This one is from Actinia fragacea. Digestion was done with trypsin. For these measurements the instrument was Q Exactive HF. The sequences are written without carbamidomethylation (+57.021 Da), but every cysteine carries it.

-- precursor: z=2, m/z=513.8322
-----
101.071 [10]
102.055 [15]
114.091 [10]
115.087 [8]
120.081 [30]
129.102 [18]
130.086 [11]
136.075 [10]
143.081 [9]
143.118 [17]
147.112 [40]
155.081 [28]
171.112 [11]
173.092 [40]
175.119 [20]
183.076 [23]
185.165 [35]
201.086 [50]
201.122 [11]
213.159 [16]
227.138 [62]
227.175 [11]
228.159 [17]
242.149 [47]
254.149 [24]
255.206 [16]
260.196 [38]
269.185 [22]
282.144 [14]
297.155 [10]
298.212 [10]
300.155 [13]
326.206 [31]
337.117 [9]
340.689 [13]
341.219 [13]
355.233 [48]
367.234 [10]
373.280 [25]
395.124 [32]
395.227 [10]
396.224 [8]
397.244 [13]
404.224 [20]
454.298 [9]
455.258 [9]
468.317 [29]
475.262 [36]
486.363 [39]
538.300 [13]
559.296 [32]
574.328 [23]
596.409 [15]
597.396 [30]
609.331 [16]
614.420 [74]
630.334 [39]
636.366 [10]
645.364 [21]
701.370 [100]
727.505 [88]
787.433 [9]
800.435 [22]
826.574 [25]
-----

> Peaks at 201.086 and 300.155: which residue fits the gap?
That is a gap of 99.069, so it matches valine (V) (residue mass 99.068).

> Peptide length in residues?
The peptide is 9 residues long.

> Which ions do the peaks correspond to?
y_1+: 147.112
y_2+: 260.196
y_3+: 373.280
y_4+: 486.363
y_5+: 614.420
y_6+: 727.505
y_7+: 826.574
b_2+: 201.086
b_3+: 300.155
y_1-H2O+: 129.102
y_1-NH3+: 130.086
y_5-NH3+: 597.396
b_2-H2O+: 183.076
b_3-H2O+: 282.144
b_4-H2O+: 395.227
b_6-H2O+: 636.366
a_1+: 102.055
a_2+: 173.092
internal VIQ: 341.219
internal IQL: 355.233
internal VIQL: 454.298
internal IQLL: 468.317
imm(Q): 101.071

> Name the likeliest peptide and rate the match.
EAVIQLLLK (confidence 0.99)

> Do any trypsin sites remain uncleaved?
It has none.

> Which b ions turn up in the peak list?
b2 and b3.

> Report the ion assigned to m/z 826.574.
The peak at m/z 826.574 is assigned to y_7+, which represents the last 7 residues (VIQLLLK), charge 1+.